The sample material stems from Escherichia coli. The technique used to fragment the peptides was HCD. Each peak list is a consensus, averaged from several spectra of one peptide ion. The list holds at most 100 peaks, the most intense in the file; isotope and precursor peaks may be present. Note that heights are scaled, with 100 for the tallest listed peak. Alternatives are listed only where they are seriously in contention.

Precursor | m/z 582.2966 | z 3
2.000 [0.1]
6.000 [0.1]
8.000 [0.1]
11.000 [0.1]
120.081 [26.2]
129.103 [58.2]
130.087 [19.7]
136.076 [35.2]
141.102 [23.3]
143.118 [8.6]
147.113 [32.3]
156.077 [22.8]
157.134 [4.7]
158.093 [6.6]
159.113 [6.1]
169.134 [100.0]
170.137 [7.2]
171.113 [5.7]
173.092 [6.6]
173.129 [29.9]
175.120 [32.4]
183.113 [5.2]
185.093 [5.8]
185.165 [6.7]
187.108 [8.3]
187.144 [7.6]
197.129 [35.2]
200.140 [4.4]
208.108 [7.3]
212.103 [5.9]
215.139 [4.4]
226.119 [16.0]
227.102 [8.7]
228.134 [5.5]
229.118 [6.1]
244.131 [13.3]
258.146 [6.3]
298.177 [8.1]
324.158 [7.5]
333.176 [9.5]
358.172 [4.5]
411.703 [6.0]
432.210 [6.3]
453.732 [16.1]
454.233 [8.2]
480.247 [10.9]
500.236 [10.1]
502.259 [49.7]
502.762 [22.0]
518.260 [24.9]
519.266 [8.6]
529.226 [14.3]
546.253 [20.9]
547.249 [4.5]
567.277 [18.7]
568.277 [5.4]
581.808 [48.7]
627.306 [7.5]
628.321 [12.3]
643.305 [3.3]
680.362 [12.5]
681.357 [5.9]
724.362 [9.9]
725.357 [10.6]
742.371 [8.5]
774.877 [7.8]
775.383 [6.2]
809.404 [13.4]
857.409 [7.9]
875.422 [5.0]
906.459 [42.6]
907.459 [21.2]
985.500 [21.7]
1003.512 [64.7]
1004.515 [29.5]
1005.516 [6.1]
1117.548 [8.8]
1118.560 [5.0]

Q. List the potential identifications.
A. PVTSDKNPPEISFGEK, probability 99%

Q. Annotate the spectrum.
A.
immonium F	120.081
y_1-H2O	129.103
y_1-NH3	130.087
y_1	147.113
a_2	169.134
a_2 iso1	170.137
b_2	197.129
internal NP	212.103
internal PE	227.102
internal DK	244.131
y_2-H2O	258.146
b_3	298.177
internal PPE	324.158
y_3	333.176
internal DKN	358.172
b_8-NH3^2+	411.703
internal TSDK	432.210
y_8^2+	453.732
y_8^2+ iso1	454.233
y_4	480.247
b_5	500.236
y_9^2+	502.259
y_9^2+ iso1	502.762
y_5	567.277
y_5 iso1	568.277
y_6	680.362
y_6 iso1	681.357
y_13^2+	724.362
b_7	742.371
y_14^2+	774.877
y_14^2+ iso1	775.383
y_7	809.404
y_8	906.459
y_8 iso1	907.459
y_9-H2O	985.500
y_9	1003.512
y_9 iso1	1004.515
y_9 iso2	1005.516
y_10	1117.548
y_10 iso1	1118.560

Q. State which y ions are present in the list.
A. y1, y3, y4, y5, y6, y7, y8, y9, y10, y13 and y14.

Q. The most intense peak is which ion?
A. The signal at m/z 169.134 is annotated a_2: the first 2 residues (PV), charge 1+, minus CO.